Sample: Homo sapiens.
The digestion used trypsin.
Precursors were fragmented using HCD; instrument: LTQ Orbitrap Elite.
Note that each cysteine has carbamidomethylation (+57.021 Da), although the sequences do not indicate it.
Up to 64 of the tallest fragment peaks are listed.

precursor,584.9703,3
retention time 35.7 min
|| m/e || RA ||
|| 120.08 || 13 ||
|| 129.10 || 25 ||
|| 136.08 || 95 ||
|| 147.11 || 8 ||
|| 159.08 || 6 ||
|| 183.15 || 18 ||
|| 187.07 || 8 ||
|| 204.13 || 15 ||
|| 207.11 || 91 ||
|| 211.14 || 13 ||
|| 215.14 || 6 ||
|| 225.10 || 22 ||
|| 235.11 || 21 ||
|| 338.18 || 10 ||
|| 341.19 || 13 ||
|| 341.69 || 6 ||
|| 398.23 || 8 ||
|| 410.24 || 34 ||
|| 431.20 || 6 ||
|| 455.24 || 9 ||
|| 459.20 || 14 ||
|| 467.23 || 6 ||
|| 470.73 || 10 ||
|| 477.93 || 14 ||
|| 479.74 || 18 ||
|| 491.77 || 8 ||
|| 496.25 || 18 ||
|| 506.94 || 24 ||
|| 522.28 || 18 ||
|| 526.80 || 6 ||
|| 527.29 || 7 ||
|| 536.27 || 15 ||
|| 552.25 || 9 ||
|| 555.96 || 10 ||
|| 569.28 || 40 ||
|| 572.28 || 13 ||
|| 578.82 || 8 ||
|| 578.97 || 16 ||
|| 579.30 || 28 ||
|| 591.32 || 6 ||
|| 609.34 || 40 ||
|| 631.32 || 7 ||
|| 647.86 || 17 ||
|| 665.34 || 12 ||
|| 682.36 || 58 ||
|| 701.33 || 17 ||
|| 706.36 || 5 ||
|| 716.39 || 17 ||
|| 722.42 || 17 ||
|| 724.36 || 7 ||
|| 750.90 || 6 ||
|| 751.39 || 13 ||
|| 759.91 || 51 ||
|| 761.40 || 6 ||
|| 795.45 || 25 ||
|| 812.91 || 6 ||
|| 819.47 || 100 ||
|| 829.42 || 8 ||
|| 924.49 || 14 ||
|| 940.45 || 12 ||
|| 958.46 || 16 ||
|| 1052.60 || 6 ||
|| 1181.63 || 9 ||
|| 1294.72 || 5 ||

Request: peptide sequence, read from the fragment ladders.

Precursor neutral mass is 1751.889 Da (m/z 584.9703, charge state 3+).

The y series is read from the C-terminus and starts from water plus a proton (19.018):
y1 147.11: +128.09 = K
y2 204.13: +57.02 = G
y3 341.19: +137.06 = H
y4 455.24: +114.05 = N
y5 569.28: +114.04 = N
y6 682.36: +113.08 = L/I
y7 795.45: +113.09 = L/I
y8 924.49: +129.04 = E
y10 1181.63: +257.14 = a gap that may be E + K, or R + T (this step gives no order)
y11 1294.72: +113.09 = L/I
Final y -> MH+: 458.18 = an unassigned stretch

Reading from the N-terminal end, the b series starts at a proton (1.007):
b2 235.11: +234.10 = a gap that may be A + Y, or F + S, or H + P (this step gives no order)
b4 459.20: +224.09 = a gap that may be H + S (this step gives no order)
b5 572.28: +113.08 = L/I
b6 701.33: +129.05 = E
b7 829.42: +128.09 = K
b8 958.46: +129.04 = E

Reading, N- to C-terminus: <234.10><224.09>LEKELLNNHGK (unresolved stretches are given as masses). L stands for leucine or isoleucine, which have the same mass.

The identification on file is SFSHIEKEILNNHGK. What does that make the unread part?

234.10 Da is SF, whose residues add up to 234.100.
224.09 Da is SH, whose residues add up to 224.091.
Whole peptide: calculated 1751.895 Da, measured 1751.889.

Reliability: 99%
Assignments: 120.08: imm. F; 129.10: y1-H2O; 147.11: y1; 204.13: y2; 207.11: a2; 225.10: internal SH; 235.11: b2; 338.18: internal SHI; 341.19: y3; 341.69: y6 2+; 398.23: y7 2+; 431.20: a4; 455.24: y4; 459.20: b4; 467.23: internal SHIE; 470.73: b8-H2O 2+; 477.93: y12 3+; 479.74: b8 2+; 506.94: y13 3+; 526.80: y9 2+; 536.27: b9 2+; 552.25: y5-NH3; 555.96: y14 3+; 569.28: y5; 572.28: b5; 578.97: parent-H2O 3+; 579.30: parent-H2O 3+ isotope; 591.32: y10 2+; 647.86: y11 2+; 665.34: y6-NH3; 682.36: y6; 701.33: b6; 716.39: y12 2+; 750.90: y13-H2O 2+; 751.39: y13-NH3 2+; 759.91: y13 2+; 795.45: y7; 829.42: b7; 924.49: y8; 940.45: b8-H2O; 958.46: b8; 1181.63: y10; 1294.72: y11